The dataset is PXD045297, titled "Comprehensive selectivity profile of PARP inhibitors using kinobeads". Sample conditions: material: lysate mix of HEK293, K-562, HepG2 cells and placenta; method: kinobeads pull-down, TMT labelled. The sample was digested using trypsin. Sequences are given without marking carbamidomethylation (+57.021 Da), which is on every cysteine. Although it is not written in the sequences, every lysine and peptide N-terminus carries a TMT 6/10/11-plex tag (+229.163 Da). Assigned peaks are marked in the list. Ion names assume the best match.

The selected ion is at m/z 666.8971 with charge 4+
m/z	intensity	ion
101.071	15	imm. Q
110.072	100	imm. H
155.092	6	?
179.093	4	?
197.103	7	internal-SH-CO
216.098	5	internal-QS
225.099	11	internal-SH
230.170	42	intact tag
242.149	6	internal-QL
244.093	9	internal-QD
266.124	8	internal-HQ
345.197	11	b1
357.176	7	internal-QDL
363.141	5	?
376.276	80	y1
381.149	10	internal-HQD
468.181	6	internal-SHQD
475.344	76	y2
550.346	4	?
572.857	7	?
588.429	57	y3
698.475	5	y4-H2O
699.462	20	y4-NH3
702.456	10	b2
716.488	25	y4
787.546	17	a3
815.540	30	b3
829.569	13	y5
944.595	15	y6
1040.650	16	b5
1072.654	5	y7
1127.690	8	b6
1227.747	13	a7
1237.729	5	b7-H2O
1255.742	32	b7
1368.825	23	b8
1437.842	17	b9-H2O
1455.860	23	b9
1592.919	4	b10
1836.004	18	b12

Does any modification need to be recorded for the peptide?
Negative.

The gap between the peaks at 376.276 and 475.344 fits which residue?
Gap 99.068: valine (V), residue mass 99.068.

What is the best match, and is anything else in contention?
DKLPQSQLSHQDLQLVK, probability 99%

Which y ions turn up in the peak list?
y1, y2, y3, y4, y5, y6 and y7.